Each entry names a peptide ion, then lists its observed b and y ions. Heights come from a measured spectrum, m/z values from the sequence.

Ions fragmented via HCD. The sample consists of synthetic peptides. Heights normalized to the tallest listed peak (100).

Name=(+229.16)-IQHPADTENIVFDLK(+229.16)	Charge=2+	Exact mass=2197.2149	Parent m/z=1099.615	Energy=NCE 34
(343.254, 49) = b1, (376.276, 45) = y1, (471.313, 100) = b2
(489.360, 86) = y2, (561.293, 4) = b8++, (604.387, 20) = y3
(608.372, 68) = b3, (618.315, 17) = b9++, (674.857, 4) = b10++
(705.424, 3) = b4, (751.455, 37) = y4, (776.462, 5) = b5
(850.524, 23) = y5, (855.438, 6) = b13++, (864.462, 2) = y13++
(891.489, 26) = b6, (963.608, 5) = y6, (992.536, 3) = b7
(1077.651, 9) = y7, (1121.579, 5) = b8, (1206.693, 5) = y8
(1235.622, 15) = b9, (1307.741, 14) = y9, (1348.706, 9) = b10
(1422.768, 6) = y10, (1447.774, 7) = b11, (1493.805, 4) = y11
(1590.858, 32) = y12, (1594.843, 3) = b12, (1709.870, 13) = b13
(1727.917, 4) = y13
END

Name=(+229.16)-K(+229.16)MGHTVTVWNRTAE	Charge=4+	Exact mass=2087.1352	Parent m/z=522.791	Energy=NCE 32
(148.060, 11) = y1, (219.098, 2) = y2, (294.218, 1) = b1++
(304.854, 32) = b4+++, (338.537, 56) = b5+++, (359.738, 2) = b2++
(371.560, 9) = b6+++, (388.249, 20) = b3++, (388.688, 6) = y6++
(405.242, 15) = b7+++, (438.265, 2) = b8+++, (456.778, 100) = b4++
(476.246, 7) = y4, (500.292, 2) = b9+++, (507.302, 69) = b5++
(556.836, 25) = b6++, (590.289, 39) = y5, (607.360, 26) = b7++
(624.022, 3) = b12+++, (647.701, 2) = b13+++, (656.894, 6) = b8++
(775.490, 1) = b3, (776.369, 79) = y6, (875.437, 23) = y7
(976.485, 50) = y8, (1075.553, 3) = y9
END

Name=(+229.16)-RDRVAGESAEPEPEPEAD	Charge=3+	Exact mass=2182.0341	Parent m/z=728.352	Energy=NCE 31
(134.045, 5) = y1, (205.082, 11) = y2, (334.124, 2) = y3
(386.271, 1) = b1, (431.177, 60) = y4, (501.298, 3) = b2
(507.288, 3) = b7++, (586.323, 2) = b9++, (650.844, 31) = b10++
(657.273, 7) = y6, (699.370, 3) = b11++, (763.892, 71) = b12++
(812.418, 4) = b13++, (876.939, 100) = b14++, (883.368, 1) = y8
(989.987, 11) = b16++
END

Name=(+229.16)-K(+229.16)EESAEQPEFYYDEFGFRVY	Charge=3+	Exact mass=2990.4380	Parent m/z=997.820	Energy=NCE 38
(182.081, 4) = y1, (294.218, 2) = b1++, (358.739, 6) = b2++
(423.260, 20) = b3++, (437.251, 4) = y3, (466.776, 29) = b4++
(502.295, 31) = b5++, (566.816, 73) = b6++, (584.319, 3) = y4
(587.428, 6) = b1, (630.845, 100) = b7++, (641.341, 10) = y5
(679.372, 8) = b8++, (716.471, 5) = b2, (743.893, 35) = b9++
(788.409, 20) = y6, (817.427, 11) = b10++, (845.513, 8) = b3
(898.959, 3) = b11++, (917.452, 42) = y7, (932.545, 8) = b4
(1003.582, 12) = b5, (1032.479, 22) = y8, (1132.625, 33) = b6
(1195.542, 26) = y9, (1260.684, 17) = b7, (1358.605, 18) = y10
(1505.674, 12) = y11, (1634.716, 4) = y12, (1731.769, 6) = y13
END

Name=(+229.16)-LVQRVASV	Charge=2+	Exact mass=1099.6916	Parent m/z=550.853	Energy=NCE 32
(118.086, 12) = y1, (205.118, 76) = y2, (276.155, 13) = y3
(343.254, 65) = b1, (363.745, 100) = b4++, (413.279, 29) = b5++
(442.323, 61) = b2, (448.798, 67) = b6++, (492.314, 83) = b7++
(531.325, 15) = y5, (570.381, 26) = b3, (659.383, 29) = y6
(758.452, 80) = y7
END

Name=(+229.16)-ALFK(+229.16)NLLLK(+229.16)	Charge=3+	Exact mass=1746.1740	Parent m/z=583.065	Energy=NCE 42
(301.207, 78) = b1, (376.276, 100) = y1, (414.291, 54) = b2
(415.289, 6) = y5++, (459.812, 19) = b4++, (489.360, 80) = y2
(516.834, 79) = b5++, (561.360, 31) = b3, (573.376, 70) = b6++
(593.918, 16) = y6++, (602.444, 51) = y3, (629.918, 46) = b7++
(667.452, 22) = y7++, (686.460, 16) = b8++, (715.528, 27) = y4
(723.994, 25) = y8++, (829.571, 30) = y5
END

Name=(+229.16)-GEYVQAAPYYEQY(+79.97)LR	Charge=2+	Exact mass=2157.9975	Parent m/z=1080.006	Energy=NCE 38
(175.119, 57) = y1, (287.192, 21) = b1, (288.203, 10) = y2
(416.234, 92) = b2, (531.233, 10) = y3, (579.298, 100) = b3
(659.291, 21) = y4, (678.366, 72) = b4, (788.334, 4) = y5
(806.425, 99) = b5, (877.462, 80) = b6, (948.499, 75) = b7
(951.397, 15) = y6, (1114.460, 11) = y7, (1208.615, 9) = b9
(1211.513, 60) = y8, (1282.550, 20) = y9, (1353.588, 18) = y10
(1500.721, 9) = b11, (1580.714, 8) = y12, (1743.778, 6) = y13
(1984.893, 4) = b14
END

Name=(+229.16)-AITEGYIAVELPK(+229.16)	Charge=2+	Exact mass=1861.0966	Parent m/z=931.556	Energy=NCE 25
(301.207, 15) = b1, (376.276, 9) = y1, (414.291, 22) = b2
(473.328, 100) = y2, (515.339, 10) = b3, (586.413, 27) = y3
(644.382, 19) = b4, (701.403, 8) = b5, (715.455, 20) = y4
(814.524, 13) = y5, (864.466, 16) = b6, (885.561, 21) = y6
(977.551, 20) = b7, (998.645, 10) = y7, (1048.588, 15) = b8
(1147.656, 13) = b9, (1161.708, 3) = y8, (1218.729, 9) = y9
(1276.699, 17) = b10, (1347.772, 2) = y10, (1389.783, 14) = b11
(1448.820, 3) = y11
END

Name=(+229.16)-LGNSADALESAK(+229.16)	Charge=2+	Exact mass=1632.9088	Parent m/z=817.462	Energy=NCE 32
(343.254, 40) = b1, (376.276, 42) = y1, (400.276, 14) = b2
(447.313, 20) = y2, (514.319, 20) = b3, (534.345, 52) = y3
(601.351, 17) = b4, (663.387, 27) = y4, (672.388, 15) = b5
(776.472, 17) = y5, (787.415, 100) = b6, (847.509, 77) = y6
(858.452, 24) = b7, (962.536, 15) = y7, (971.536, 18) = b8
(1033.573, 11) = y8, (1100.578, 27) = b9, (1120.605, 11) = y9
(1187.611, 10) = b10, (1234.648, 5) = y10, (1258.648, 10) = b11
(1291.669, 28) = y11
END